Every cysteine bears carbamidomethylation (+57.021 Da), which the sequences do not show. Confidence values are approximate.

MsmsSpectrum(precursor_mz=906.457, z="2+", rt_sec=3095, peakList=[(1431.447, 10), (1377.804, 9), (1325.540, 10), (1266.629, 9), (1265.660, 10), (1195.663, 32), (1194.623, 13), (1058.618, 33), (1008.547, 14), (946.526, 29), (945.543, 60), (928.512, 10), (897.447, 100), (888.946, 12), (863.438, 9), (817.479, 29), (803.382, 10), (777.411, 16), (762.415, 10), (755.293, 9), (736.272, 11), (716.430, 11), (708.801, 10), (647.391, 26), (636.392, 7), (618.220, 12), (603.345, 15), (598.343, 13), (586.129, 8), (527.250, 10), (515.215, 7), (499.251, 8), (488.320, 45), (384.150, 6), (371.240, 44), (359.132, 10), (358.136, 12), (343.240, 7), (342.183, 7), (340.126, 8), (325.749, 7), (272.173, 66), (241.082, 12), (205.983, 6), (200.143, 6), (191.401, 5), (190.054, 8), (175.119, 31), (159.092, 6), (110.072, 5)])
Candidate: EQ[Deamidated]GWDHIQTIDSLLR - 0.60; EQGWDHIQTIDSLLR with an M+1 precursor - 0.30
From protein: Nuclear protein AMMECR1 (AMMECR1, Q9Y4X0)
Protein positions: 262-276
Organism: Homo sapiens
Measured neutral mass: 1810.899 Da
Peak labels (first sequence):
y1: 175.119
y4: 488.320
y5: 603.345
y6: 716.430
y7: 817.479
y8: 945.543
y9: 1058.618
y10: 1195.663
y10(2+): 598.343
y13(2+): 777.411
y8-NH3: 928.512
b2-H2O: 241.082
b6-H2O: 736.272
parent-H2O(2+): 897.447
internal GWD: 359.132
imm(H): 110.072
imm(W): 159.092

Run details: The biological material was derived from Homo sapiens. Protein digestion was performed with trypsin. Fragmentation by HCD.